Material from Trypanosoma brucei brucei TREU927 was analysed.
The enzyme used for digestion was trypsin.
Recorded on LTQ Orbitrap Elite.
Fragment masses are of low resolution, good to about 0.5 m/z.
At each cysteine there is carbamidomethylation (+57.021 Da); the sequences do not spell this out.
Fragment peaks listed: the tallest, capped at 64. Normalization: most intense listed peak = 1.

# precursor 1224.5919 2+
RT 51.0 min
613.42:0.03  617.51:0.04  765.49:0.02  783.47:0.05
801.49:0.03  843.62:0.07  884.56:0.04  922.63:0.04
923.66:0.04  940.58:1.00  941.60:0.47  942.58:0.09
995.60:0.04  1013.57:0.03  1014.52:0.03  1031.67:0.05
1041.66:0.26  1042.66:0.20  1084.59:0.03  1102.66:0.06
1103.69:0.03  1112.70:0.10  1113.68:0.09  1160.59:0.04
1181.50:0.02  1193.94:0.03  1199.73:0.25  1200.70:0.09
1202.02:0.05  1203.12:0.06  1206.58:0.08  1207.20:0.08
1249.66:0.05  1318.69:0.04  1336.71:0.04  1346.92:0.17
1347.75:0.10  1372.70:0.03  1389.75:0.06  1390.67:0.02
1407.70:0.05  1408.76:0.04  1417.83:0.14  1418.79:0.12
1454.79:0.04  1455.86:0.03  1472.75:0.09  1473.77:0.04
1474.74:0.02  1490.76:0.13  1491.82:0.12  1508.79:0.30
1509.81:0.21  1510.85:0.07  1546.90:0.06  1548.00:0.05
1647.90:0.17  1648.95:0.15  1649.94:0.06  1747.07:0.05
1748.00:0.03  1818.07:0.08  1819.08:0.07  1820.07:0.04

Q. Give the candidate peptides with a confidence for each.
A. EKEEDAVTEAFSATPPELTEVR
ID confidence: secure, 99%
Other possibilities: none

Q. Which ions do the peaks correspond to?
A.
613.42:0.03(b5-H2O)  617.51:0.04(y5)  765.49:0.02(n/a)  783.47:0.05(b7-H2O)
801.49:0.03(b7)  843.62:0.07(y7)  884.56:0.04(b8-H2O)  922.63:0.04(y8-H2O)
923.66:0.04(n/a)  940.58:1.00(y8)  941.60:0.47(y8 isotope)  942.58:0.09(n/a)
995.60:0.04(n/a)  1013.57:0.03(b9-H2O)  1014.52:0.03(n/a)  1031.67:0.05(n/a)
1041.66:0.26(y9)  1042.66:0.20(y9 isotope)  1084.59:0.03(b10-H2O)  1102.66:0.06(b10)
1103.69:0.03(b10 isotope)  1112.70:0.10(y10)  1113.68:0.09(y10 isotope)  1160.59:0.04(n/a)
1181.50:0.02(n/a)  1193.94:0.03(n/a)  1199.73:0.25(y11)  1200.70:0.09(y11 isotope)
1202.02:0.05(n/a)  1203.12:0.06(n/a)  1206.58:0.08(n/a)  1207.20:0.08(n/a)
1249.66:0.05(b11)  1318.69:0.04(b12-H2O)  1336.71:0.04(b12)  1346.92:0.17(y12)
1347.75:0.10(y12 isotope)  1372.70:0.03(n/a)  1389.75:0.06(b13-H2O)  1390.67:0.02(n/a)
1407.70:0.05(b13)  1408.76:0.04(b13 isotope)  1417.83:0.14(y13)  1418.79:0.12(y13 isotope)
1454.79:0.04(n/a)  1455.86:0.03(n/a)  1472.75:0.09(n/a)  1473.77:0.04(n/a)
1474.74:0.02(n/a)  1490.76:0.13(b14-H2O)  1491.82:0.12(b14-H2O isotope)  1508.79:0.30(b14)
1509.81:0.21(b14 isotope)  1510.85:0.07(n/a)  1546.90:0.06(y14)  1548.00:0.05(y14 isotope)
1647.90:0.17(y15)  1648.95:0.15(y15 isotope)  1649.94:0.06(n/a)  1747.07:0.05(y16)
1748.00:0.03(y16 isotope)  1818.07:0.08(y17)  1819.08:0.07(y17 isotope)  1820.07:0.04(n/a)

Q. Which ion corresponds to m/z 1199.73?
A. mz=1199.73; ion=y11; description=the last 11 residues (SATPPELTEVR), charge 1+

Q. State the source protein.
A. Spliced leader RNA PSE-promoter transcription factor, putative (Tb07.27M11.650, Q57WR3), residues 573 to 594.

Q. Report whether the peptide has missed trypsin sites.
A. Cleavage did not occur after K2; the total is 1.